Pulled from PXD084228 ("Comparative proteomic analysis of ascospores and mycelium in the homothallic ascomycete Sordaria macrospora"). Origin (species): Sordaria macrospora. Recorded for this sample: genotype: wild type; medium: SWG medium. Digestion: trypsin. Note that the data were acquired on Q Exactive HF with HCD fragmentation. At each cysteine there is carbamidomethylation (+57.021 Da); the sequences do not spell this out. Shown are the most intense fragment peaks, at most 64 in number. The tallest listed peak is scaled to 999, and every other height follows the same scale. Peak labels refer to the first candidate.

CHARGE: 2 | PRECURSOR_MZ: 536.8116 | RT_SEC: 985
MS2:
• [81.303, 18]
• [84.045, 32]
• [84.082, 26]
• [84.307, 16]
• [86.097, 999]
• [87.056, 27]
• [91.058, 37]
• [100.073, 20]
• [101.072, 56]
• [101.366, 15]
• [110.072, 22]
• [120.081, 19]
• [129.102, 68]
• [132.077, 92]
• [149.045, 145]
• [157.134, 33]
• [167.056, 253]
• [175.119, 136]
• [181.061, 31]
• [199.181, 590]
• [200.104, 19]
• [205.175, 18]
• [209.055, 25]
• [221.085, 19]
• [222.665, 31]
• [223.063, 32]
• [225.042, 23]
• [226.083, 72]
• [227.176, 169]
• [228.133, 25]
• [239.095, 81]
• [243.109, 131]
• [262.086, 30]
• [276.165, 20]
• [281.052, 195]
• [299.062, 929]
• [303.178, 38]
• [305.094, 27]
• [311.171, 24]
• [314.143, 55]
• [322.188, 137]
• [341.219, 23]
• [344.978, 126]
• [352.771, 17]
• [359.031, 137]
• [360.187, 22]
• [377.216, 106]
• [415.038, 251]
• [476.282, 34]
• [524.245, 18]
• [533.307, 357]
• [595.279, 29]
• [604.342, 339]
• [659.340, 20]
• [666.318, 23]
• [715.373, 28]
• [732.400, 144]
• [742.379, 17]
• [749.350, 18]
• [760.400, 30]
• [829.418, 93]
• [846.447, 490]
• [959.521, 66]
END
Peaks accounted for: y1 175.119; y2 276.165; y3 377.216; y4 476.282; y5 533.307; y6 604.342; y7 732.400; y8 846.447; y9 959.521; b2 227.176; b3 341.219; y3-17 360.187; y7-17 715.373; y8-17 829.418; a2 199.181; internal-QA 200.104; internal-IN 228.133; internal-NQ 243.109; imm. Q-17 84.045; imm. L/I 86.097; imm. N 87.056; imm. Q 101.072
Likeliest peptide: IINQAGVTTR, 99%
Calculated mass: 1071.6037 Da | Backbone bonds with an ion: 9 of 9 | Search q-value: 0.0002 | Protein: D-lactate dehydrogenase (cytochrome) (SMACR_00187, A0A8S9A489) | Measured neutral mass: 1071.609 Da | Order not fixed by the main ion series: none